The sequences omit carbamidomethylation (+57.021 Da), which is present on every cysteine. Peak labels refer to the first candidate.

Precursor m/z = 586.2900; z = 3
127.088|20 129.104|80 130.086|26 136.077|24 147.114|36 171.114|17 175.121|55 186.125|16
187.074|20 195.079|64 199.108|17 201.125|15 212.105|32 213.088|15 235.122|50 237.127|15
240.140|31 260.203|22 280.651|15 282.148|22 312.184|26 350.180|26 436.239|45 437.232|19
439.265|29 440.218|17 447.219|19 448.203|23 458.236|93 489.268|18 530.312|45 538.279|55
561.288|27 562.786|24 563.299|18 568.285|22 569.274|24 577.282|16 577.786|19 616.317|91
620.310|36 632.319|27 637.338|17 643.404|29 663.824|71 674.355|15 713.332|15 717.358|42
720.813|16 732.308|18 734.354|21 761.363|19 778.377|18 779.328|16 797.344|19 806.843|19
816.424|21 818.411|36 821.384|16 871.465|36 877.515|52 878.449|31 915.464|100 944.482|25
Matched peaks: 147.11 [y(1)]; 489.27 [y(4)]; 620.31 [y(5)]; 734.35 [y(6)]; 821.38 [y(7)]; 778.38 [b(7)]; 440.22 [b(8)(2+)]; 569.27 [b(11)(2+)]; 129.10 [y(1)-H2O]; 130.09 [y(1)-NH3]; 448.20 [b(4)-NH3]; 561.29 [b(5)-NH3]; 280.65 [b(5)-H2O(2+)]; 632.32 [b(6)-NH3]; 761.36 [b(7)-NH3]; 797.34 [b(15)-NH3(2+)]
Suggested sequence: QAQHLAETGSNMNDLK
Match probability: 90%
Modifications: none
Formula: C71H117N23O27S
Calculated mass: 1755.8210 Da
Bond coverage: 7 of 15
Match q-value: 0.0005
Source protein: Superkiller complex protein 3 (SKIC3, Q6PGP7)
Position in protein: 789-804
Taxon: Homo sapiens

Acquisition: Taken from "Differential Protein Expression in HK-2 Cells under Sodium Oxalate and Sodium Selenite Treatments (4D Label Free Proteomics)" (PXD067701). organism=Homo sapiens. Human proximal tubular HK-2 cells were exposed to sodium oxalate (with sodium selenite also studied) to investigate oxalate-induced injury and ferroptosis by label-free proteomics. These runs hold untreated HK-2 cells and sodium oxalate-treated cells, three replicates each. Conditions of this sample: strain: HK-2; material: cells. Proteolysis was carried out with trypsin. Acquisition details: instrument Q Exactive, fragmentation HCD.